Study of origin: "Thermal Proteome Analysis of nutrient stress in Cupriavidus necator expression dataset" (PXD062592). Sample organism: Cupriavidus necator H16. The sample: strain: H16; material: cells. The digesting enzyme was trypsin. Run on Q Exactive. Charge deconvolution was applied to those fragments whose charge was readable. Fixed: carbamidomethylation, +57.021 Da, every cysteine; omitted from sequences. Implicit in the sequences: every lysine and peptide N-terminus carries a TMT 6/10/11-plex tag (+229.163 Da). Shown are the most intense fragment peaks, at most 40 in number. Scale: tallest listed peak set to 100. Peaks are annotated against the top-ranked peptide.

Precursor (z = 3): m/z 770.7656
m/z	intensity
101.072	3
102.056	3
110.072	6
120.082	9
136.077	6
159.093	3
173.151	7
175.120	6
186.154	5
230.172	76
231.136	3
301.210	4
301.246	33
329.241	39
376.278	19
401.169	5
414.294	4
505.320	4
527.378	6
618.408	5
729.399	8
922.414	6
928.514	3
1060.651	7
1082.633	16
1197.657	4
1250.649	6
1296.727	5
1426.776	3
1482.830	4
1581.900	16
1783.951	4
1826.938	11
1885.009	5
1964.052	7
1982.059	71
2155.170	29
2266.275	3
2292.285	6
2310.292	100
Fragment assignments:
m/z 2310.29: prec
m/z 230.17: intact tag
m/z 1982.06: y16
m/z 329.24: b1
m/z 301.25: a1
m/z 376.28: y1
m/z 1581.90: y12
m/z 729.40: b5
m/z 1964.05: y16-H2O
m/z 1060.65: y7
m/z 1250.65: b10
m/z 401.17: int PTSD
m/z 1296.73: y9
m/z 618.41: y3
m/z 1885.01: y15
m/z 505.32: y2
m/z 1783.95: y14
m/z 1482.83: y11
m/z 1197.66: y8
m/z 102.06: imm(E)
Interpretation: VPTSDVSVVDLTVELEK + a sodium ion in place of a proton (+21.982 Da) (site open) - fairly confident, 90%
Observed mass: 2309.275 Da